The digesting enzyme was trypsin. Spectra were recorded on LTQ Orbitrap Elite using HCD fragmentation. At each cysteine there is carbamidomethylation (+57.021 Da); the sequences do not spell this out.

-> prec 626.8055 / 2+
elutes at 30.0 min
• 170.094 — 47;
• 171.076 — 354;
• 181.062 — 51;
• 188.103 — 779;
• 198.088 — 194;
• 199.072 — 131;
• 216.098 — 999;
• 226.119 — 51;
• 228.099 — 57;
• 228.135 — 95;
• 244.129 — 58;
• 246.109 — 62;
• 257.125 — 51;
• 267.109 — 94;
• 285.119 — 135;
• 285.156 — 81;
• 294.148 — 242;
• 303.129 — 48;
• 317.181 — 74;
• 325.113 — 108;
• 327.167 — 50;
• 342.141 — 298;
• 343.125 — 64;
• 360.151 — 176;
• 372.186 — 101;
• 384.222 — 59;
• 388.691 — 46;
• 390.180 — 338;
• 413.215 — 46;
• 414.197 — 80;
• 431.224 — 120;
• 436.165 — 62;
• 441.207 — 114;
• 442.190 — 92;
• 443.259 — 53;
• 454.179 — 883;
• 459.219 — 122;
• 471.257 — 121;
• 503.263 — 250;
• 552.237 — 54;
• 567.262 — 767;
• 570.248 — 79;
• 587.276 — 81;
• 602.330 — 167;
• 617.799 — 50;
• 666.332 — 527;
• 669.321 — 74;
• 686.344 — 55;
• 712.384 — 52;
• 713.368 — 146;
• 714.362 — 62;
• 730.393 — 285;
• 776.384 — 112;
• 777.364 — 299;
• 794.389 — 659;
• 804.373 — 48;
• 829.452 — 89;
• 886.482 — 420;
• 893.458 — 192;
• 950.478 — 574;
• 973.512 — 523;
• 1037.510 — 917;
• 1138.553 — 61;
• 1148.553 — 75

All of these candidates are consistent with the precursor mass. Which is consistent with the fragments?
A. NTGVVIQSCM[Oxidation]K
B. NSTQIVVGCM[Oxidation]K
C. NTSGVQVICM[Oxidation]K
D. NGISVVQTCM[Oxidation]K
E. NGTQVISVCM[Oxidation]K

C, NTSGVQVICM[Oxidation]K.

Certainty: 99%
Labelled peaks:
- 188.10: a2
- 198.09: b2-H2O
- 199.07: b2-NH3
- 216.10: b2
- 226.12: internal SGV-H2O
- 228.10: internal TSG-H2O
- 228.14: internal VQ
- 244.13: internal SGV
- 246.11: internal TSG
- 285.12: b3-H2O
- 285.16: internal GVQ
- 294.15: y2
- 303.13: b3
- 342.14: b4-H2O
- 343.13: b4-NH3
- 360.15: b4
- 372.19: internal SGVQ
- 384.22: internal GVQV
- 390.18: y3-CH4SO
- 431.22: a5
- 436.17: y3-H2O
- 441.21: b5-H2O
- 442.19: b5-NH3
- 454.18: y3
- 459.22: b5
- 503.26: y4-CH4SO
- 567.26: y4
- 570.25: b6-NH3
- 587.28: b6
- 602.33: y5-CH4SO
- 617.80: prec-H2O 2+
- 666.33: y5
- 669.32: b7-NH3
- 686.34: b7
- 730.39: y6-CH4SO
- 777.36: y6-NH3
- 794.39: y6
- 886.48: y8-CH4SO
- 893.46: y7
- 950.48: y8
- 973.51: y9-CH4SO
- 1037.51: y9
- 1138.55: y10